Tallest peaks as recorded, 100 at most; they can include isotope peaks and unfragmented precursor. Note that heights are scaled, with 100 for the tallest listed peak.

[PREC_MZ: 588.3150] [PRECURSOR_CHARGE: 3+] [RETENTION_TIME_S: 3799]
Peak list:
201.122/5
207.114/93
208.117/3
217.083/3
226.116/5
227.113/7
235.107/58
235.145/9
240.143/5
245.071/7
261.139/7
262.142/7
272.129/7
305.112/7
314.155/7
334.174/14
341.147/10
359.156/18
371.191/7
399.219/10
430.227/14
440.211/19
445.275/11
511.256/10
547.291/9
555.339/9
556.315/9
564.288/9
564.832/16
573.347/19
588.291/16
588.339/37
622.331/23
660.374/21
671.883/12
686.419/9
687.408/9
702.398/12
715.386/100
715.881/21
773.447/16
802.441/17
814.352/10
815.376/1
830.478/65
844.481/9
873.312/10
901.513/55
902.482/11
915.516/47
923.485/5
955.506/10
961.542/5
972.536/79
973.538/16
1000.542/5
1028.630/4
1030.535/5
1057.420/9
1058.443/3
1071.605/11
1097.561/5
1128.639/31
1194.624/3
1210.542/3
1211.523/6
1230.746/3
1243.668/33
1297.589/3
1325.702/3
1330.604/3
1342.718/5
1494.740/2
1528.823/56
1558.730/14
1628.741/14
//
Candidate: AYVSVDGVAAGILERDK, very high, 99%
Theoretical neutral mass: 1761.9261 Da
Mass error: -1.7 ppm
Bond coverage: 12 of 16
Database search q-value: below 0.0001
Residues the ladder does not order: A1-Y2, E14-K17
Peaks accounted for:
  207.114 a2
  208.117 a2 isotope
  235.107 b2
  334.174 b3
  359.156 int SVDG
  371.191 int VDGV
  547.291 y4
  556.315 y11-NH3^2
  564.832 y11^2
  622.331 y12^2
  660.374 y5
  671.883 y13^2
  715.386 y14^2
  773.447 y6
  830.478 y7
  901.513 y8
  955.506 y9-NH3
  972.536 y9
  973.538 y9 isotope
  1071.605 y10
  1128.639 y11
  1243.668 y12
  1325.702 y13-NH3
  1342.718 y13
  1528.823 y15

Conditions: Sample species: Oncorhynchus mykiss. Experimental condition: material: posterior intestinal mucosa; treatment: Yersinia ruckeri biotype 2 (A7959-11) bath exposure; time: 3 days post exposure; extract: FASP tryptic digest. Enzyme: trypsin. Measurements were performed with TripleTOF 5600 as the instrument.